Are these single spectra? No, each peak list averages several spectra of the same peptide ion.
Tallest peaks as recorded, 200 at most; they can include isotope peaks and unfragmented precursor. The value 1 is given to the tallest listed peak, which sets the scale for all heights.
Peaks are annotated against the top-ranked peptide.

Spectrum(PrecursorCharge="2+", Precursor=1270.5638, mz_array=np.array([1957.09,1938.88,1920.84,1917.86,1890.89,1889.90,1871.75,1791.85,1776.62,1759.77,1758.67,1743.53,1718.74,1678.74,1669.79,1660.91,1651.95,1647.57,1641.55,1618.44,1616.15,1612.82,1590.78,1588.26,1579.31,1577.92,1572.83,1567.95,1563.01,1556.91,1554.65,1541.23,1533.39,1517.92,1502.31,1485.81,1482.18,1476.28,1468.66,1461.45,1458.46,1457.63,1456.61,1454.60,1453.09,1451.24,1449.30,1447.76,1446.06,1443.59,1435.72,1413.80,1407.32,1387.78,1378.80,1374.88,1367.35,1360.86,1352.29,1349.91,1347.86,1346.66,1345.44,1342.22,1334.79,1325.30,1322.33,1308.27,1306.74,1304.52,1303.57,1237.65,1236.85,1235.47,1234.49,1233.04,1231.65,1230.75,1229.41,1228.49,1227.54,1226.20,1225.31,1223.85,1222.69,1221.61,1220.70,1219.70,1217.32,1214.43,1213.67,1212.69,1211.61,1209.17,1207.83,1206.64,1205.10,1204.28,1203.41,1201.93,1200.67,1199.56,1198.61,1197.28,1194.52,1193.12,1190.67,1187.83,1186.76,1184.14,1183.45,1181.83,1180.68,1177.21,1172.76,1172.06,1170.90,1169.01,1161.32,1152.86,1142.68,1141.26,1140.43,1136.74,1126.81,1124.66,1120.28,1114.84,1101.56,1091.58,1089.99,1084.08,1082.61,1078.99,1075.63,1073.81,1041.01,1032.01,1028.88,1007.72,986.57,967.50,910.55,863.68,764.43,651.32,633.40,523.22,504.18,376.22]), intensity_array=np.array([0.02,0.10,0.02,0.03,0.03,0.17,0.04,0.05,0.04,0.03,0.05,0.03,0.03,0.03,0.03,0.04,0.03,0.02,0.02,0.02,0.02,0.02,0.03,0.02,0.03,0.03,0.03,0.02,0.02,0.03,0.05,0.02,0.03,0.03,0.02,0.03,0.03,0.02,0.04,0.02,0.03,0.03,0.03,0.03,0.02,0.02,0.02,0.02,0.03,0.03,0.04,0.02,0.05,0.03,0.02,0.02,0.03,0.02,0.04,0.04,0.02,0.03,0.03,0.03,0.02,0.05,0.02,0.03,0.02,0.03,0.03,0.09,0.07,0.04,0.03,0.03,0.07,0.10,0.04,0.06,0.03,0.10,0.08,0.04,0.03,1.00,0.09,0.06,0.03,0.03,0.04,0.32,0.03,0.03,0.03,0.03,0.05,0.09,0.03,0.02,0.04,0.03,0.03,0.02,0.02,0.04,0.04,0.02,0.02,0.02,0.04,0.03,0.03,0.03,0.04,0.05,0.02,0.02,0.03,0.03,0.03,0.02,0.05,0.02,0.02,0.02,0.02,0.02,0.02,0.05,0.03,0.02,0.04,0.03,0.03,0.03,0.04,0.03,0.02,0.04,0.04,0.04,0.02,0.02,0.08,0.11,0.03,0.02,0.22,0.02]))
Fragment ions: 1221.61 -> precursor-H3PO4++; 504.18 -> y4+; 1889.90 -> b16+; 651.32 -> y5+; 1938.88 -> b17-H3PO4+; 1237.65 -> b10+; 764.43 -> y6+; 1758.67 -> b15-H2O+; 1791.85 -> b16-H3PO4+; 1554.65 -> y13+; 1871.75 -> b16-H2O+; 1435.72 -> b12-H3PO4+; 986.57 -> b8+; 1303.57 -> y11+; 1457.63 -> y13-H3PO4+ 13C; 1678.74 -> b15-H3PO4+; 1669.79 -> y14+; 1917.86 -> y16+; 1456.61 -> y13-H3PO4+; 1304.52 -> y11+ 13C; 1890.89 -> b16+ 13C; 1590.78 -> b13+; 1718.74 -> y15-H3PO4+; 1306.74 -> b11-H3PO4+
Assignment: FITFNTFDNHS(ph)EGSVIFPMEK - 0.95
Modifications: phosphorylation on S11; Chemical formula: C113H163N26O37PS; Calculated monoisotopic mass: 2539.1131 Da

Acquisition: Source species: Plasmodium falciparum. The fragments were produced by CID. The fragment scans are low resolution (about ±0.5 m/z).